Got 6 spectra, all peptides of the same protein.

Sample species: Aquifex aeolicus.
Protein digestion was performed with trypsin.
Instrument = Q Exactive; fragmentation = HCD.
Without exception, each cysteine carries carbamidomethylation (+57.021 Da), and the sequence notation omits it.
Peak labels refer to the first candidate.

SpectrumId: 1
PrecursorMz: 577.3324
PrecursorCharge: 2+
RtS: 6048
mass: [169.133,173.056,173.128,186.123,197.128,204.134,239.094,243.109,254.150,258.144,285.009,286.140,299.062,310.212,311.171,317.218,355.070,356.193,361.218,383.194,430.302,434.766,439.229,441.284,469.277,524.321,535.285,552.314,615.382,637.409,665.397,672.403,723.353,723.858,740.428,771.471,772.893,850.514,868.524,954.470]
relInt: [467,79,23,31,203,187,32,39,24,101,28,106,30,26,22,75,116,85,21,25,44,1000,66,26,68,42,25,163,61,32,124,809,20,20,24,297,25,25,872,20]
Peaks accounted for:
169.133 → internal-PV-CO
173.056 → b2
186.123 → y2-H2O
197.128 → internal-PV
204.134 → y2
243.109 → internal-GGQ
254.150 → internal-PVG
258.144 → a3
286.140 → b3
310.212 → internal-LPV
311.171 → internal-PVGG
317.218 → y3
356.193 → internal-GGQL
383.194 → b4
430.302 → y4
434.766 → y9++
439.229 → internal-PVGGQ
552.314 → internal-PVGGQL
615.382 → y6
672.403 → y7
771.471 → y8
868.524 → y9
Rank 1: DGLPVGGQLIGK
Chance of being right: 0.99
Other contenders: none found

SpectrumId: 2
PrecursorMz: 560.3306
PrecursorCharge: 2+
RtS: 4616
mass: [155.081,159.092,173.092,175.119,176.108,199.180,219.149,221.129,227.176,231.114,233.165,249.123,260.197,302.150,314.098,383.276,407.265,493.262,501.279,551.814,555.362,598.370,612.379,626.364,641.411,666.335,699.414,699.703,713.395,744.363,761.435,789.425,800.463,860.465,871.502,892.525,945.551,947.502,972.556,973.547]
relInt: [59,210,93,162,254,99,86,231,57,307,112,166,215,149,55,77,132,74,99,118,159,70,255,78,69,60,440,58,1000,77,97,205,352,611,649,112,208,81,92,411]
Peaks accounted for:
260.197 → y2
383.276 → b3
407.265 → y3
551.814 → prec-NH3++
598.370 → b5
713.395 → b6
860.465 → b7
945.551 → a8
973.547 → b8
Rank 1: RLITNDFLK
Chance of being right: 0.99
Other contenders: none found

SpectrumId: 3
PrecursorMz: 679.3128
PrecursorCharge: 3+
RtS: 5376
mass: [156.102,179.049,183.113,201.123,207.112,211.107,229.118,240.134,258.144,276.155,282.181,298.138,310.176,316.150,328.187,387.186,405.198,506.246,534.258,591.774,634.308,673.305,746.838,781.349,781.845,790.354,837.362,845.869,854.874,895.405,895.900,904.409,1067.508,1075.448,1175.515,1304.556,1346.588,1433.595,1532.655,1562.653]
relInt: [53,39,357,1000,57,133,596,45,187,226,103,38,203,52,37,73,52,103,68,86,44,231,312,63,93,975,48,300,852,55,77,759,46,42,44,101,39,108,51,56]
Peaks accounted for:
201.123 → a2
211.107 → b2-H2O
229.118 → b2
258.144 → y2-H2O
276.155 → y2
298.138 → internal-VES-H2O
310.176 → b3-H2O
316.150 → internal-VES
328.187 → b3
387.186 → y3-H2O
405.198 → y3
506.246 → y4
534.258 → y8++
591.774 → y9++
634.308 → y5
673.305 → y10++
746.838 → y11++
781.349 → y12-H2O++
781.845 → y12-NH3++
790.354 → y12++
845.869 → y13-H2O++
854.874 → y13++
895.405 → y14-H2O++
895.900 → y14-NH3++
904.409 → y14++
1067.508 → y8
Rank 1: EVVESFYDRYNQTEEK
Chance of being right: 0.99
Other contenders: none found

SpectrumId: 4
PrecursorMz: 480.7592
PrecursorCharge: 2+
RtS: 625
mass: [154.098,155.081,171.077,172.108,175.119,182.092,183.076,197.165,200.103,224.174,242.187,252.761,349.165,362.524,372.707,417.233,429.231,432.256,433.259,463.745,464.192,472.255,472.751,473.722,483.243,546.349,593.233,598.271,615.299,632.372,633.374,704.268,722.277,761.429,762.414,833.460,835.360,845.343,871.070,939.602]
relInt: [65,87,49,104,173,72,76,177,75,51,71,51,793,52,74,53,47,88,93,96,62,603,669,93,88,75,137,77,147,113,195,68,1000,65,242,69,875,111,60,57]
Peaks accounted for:
172.108 → a2
175.119 → y1
182.092 → b2-H2O
183.076 → b2-NH3
200.103 → b2
432.256 → y3
632.372 → y5
Rank 1: QAESLKER
Chance of being right: 0.90
Other contenders: none found

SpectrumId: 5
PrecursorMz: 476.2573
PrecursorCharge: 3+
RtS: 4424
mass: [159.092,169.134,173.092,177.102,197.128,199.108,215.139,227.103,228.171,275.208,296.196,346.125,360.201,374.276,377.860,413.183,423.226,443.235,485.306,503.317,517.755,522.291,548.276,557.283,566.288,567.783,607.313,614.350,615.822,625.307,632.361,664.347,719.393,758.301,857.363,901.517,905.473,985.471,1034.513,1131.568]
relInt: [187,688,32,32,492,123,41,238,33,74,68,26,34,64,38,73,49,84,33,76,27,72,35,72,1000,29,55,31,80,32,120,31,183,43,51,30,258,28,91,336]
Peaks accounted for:
159.092 → imm. W
169.134 → a2
197.128 → b2
199.108 → internal-PE-CO
227.103 → internal-PE
228.171 → internal-VK
275.208 → y2
296.196 → b3
346.125 → internal-SEE
360.201 → y6++
374.276 → y3
377.860 → y9+++
413.183 → internal-PEW
423.226 → internal-PVPE
443.235 → y11+++
485.306 → y4-H2O
503.317 → y4
522.291 → b5
557.283 → y9-H2O++
566.288 → y9++
607.313 → y10-NH3++
614.350 → y5-H2O
615.822 → y10++
632.361 → y5
664.347 → y11++
719.393 → y6
758.301 → internal-PEWSEE
905.473 → y7
1034.513 → y8
1131.568 → y9
Rank 1: VPVPEWSEEVKK
Chance of being right: 0.99
Other contenders: none found

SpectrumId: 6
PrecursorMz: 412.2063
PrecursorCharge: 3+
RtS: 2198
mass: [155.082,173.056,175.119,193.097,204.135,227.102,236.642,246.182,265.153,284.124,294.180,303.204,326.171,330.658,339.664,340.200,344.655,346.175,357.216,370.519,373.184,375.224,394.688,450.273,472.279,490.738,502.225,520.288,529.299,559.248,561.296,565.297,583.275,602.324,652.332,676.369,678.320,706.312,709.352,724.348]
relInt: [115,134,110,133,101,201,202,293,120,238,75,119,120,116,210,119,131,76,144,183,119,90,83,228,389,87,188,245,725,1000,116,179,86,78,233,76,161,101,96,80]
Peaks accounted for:
155.082 → internal-GP
227.102 → internal-PE
236.642 → y4++
246.182 → y2
265.153 → y5++
284.124 → internal-GPE
326.171 → internal-PEV
344.655 → b6-H2O++
357.216 → y3-H2O
373.184 → b3
375.224 → y3
472.279 → y4
502.225 → b4
529.299 → y5
559.248 → b5
676.369 → y6
678.320 → a6
706.312 → b6
Rank 1: TRDEGFGPEVK
Chance of being right: 0.99
Other contenders: none found
Further peaks fit a co-eluting peptide: DGSDFGVK, charge 2, m/z 412.69; its peaks: b2 173.056, y3 303.204, y4 450.273, y5 565.297, y6 652.332, y7 709.352

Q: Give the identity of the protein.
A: Glutamyl-tRNA(Gln) amidotransferase subunit A (gatA, O66610).

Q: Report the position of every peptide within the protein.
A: EVVESFYDRYNQTEEK (23-38), QAESLKER (53-60), VPVPEWSEEVKK (236-247), TRDEGFGPEVK (339-349), RLITNDFLK (376-384), DGLPVGGQLIGK (440-451).

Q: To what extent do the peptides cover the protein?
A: They cover 14% of the protein, 68 of its 478 residues.